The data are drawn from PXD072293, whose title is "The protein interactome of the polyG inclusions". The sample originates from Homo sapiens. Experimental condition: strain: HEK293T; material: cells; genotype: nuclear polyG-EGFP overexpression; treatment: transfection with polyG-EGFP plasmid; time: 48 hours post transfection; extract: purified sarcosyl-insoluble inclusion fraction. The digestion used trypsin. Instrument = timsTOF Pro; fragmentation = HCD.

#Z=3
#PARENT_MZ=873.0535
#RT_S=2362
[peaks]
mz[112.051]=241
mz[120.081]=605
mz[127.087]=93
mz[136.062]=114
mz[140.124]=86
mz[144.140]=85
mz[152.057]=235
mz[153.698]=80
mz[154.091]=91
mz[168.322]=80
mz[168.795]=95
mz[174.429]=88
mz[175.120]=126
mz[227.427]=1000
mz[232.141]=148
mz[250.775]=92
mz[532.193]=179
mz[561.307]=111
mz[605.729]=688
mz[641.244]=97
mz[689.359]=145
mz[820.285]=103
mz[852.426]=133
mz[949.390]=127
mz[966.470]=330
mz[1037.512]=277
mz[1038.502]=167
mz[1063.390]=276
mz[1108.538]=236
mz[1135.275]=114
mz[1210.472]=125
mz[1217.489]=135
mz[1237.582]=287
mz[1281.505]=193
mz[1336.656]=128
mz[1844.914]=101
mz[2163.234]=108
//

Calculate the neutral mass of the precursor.
2616.139 Da [(m/z − 1.00728) × 3].

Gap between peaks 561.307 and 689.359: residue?
Taking the difference yields 128.052, in agreement with glutamine (Q), residue mass 128.059.

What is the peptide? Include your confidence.
(pyro)-QM(ox)REM(ox)EENFAVEAANYQDTIGR (confidence 0.99)

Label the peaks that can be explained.
175.120  y1 +R
232.141  y2 +G
561.307  y5 +DTI
689.359  y6 +Q
852.426  y7 +Y
966.470  y8 +N
1037.512  y9 +A
1108.538  y10 +A
1237.582  y11 +E
1336.656  y12 +V
820.285  b6
1063.390  b8 +EN
532.193  b8++
1210.472  b9 +F
605.729  b9++
1281.505  b10 +A
641.244  b10++
1217.489  b10-CH4SO
120.081  immonium F

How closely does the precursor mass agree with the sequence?
Theoretical m/z 873.0480; mass error +6.3 ppm.

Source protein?
Vimentin (VIM, P08670), residues 343 to 364.

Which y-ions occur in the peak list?
y1, y2, y5, y6, y7, y8, y9, y10, y11 and y12.

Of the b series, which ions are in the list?
b6, b8, b9 and b10.